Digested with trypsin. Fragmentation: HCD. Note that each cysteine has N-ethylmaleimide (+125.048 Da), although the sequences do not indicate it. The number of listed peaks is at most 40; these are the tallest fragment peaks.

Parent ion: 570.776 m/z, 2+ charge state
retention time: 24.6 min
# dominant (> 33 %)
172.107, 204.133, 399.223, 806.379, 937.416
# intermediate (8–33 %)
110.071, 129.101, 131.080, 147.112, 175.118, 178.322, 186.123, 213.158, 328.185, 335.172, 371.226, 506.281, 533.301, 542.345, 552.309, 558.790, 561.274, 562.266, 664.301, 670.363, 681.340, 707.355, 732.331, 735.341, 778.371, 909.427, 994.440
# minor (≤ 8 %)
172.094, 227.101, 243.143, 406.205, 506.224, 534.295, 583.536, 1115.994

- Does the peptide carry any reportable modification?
  Nope.

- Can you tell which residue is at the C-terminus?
  Residue: lysine (K).

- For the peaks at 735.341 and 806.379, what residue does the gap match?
  The gap equals 71.038 and corresponds to alanine (A), which has a residue mass of 71.037.

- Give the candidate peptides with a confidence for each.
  {"RSFDSAAAMGK": 0.99}

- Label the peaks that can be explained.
  * 147.112 = y1
* 204.133 = y2
* 335.172 = y3
* 406.205 = y4
* 506.224 = b4
* 664.301 = b6
* 735.341 = b7
* 806.379 = b8
* 937.416 = b9
* 994.440 = b10
* 129.101 = y1-H2O
* 186.123 = y2-H2O
* 732.331 = y8-H2O
* 562.266 = p-NH3^2+

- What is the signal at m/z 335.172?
  m/z 335.172 is y3: the last 3 residues (MGK), charge 1+.